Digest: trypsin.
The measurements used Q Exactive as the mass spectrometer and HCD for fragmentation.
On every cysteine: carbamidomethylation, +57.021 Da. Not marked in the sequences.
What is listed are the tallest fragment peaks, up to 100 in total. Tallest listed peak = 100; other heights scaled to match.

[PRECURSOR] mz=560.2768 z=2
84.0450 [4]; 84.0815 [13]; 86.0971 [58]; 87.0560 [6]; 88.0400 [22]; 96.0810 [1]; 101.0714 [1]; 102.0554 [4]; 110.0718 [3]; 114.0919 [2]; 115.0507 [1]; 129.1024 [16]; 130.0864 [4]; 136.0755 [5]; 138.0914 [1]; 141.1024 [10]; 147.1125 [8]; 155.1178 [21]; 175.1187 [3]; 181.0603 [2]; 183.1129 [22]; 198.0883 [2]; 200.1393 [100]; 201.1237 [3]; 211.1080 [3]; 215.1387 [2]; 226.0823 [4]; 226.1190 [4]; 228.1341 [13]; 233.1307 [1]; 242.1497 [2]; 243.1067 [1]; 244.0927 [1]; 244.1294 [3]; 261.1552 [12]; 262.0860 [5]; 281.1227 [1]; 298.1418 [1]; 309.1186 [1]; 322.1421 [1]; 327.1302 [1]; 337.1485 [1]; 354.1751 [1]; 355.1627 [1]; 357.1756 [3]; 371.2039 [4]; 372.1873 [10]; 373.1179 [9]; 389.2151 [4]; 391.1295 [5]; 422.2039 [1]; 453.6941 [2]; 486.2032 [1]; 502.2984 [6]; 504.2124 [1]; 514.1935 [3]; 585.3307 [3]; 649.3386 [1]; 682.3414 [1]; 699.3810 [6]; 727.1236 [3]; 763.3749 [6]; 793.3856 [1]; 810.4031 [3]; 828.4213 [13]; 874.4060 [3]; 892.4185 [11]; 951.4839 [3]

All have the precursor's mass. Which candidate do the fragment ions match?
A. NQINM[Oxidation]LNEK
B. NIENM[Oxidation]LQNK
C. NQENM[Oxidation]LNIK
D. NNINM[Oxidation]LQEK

Result: B, NIENM[Oxidation]LQNK. Counting the matched b and y ions gives 2 for A, 9 for B, 3 for C and 1 for D.

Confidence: firm
What each peak is: 84.0450: imm(E-18), 84.0815: imm(K-17), 86.0971: imm(L/I), 87.0560: a1, 101.0714: imm(Q), 102.0554: imm(E), 129.1024: y1-18, 130.0864: y1-17, 147.1125: y1, 200.1393: a2, 211.1080: b2-17, 226.0823: internal EN-18, 228.1341: b2, 242.1497: internal LQ, 243.1067: internal QN, 244.0927: internal EN, 244.1294: y2-17, 261.1552: y2, 262.0860: internal NM[Oxidation], 357.1756: b3, 371.2039: y3-18, 372.1873: y3-17, 373.1179: internal ENM[Oxidation]-18, 389.2151: y3, 391.1295: internal ENM[Oxidation], 502.2984: y4, 504.2124: internal IENM[Oxidation], 585.3307: y5-64, 649.3386: y5, 699.3810: y6-64, 763.3749: y6, 828.4213: y7-64, 874.4060: y7-18, 892.4185: y7